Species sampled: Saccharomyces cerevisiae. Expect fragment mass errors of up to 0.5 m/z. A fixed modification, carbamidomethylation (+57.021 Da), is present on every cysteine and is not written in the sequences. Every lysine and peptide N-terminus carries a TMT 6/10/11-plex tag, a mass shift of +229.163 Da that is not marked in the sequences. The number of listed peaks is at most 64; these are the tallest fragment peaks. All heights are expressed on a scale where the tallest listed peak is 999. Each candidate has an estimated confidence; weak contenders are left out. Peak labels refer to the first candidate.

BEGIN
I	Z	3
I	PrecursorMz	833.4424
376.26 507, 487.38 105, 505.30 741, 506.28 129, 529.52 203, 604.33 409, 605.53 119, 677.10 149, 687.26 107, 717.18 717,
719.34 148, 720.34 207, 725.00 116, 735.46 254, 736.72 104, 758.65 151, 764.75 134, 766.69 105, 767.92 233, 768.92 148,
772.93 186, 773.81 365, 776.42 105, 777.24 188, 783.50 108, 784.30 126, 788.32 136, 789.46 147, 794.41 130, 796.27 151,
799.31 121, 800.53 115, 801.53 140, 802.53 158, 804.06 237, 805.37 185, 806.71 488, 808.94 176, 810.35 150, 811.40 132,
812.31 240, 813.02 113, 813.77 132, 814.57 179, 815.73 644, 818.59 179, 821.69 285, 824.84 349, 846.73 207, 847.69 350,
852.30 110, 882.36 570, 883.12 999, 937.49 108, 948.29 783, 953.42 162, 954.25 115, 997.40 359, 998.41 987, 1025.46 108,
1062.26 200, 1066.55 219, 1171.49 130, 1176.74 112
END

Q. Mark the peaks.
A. y1 376.26, y2 505.30, y3 604.33, y4 735.46, y5 806.71, y6 953.42, y7 1066.55, b3 529.52, b11++ 717.18, b12++ 773.81, b14++ 882.36, b15++ 948.29, b16++ 997.40, b17++ 1062.26, y2 isotope 506.28, y6 isotope 954.25

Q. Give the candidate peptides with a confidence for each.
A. GELPFMATENIIM[Oxidation]AMVEK
Probability correct: 0.95
Other contenders: n/a

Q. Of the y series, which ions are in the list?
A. y1, y2, y3, y4, y5, y6 and y7.

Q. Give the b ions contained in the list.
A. b3, b11, b12, b14, b15, b16 and b17.

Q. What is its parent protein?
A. Adenylosuccinate lyase (ADE13, Q05911), residues 372 to 389.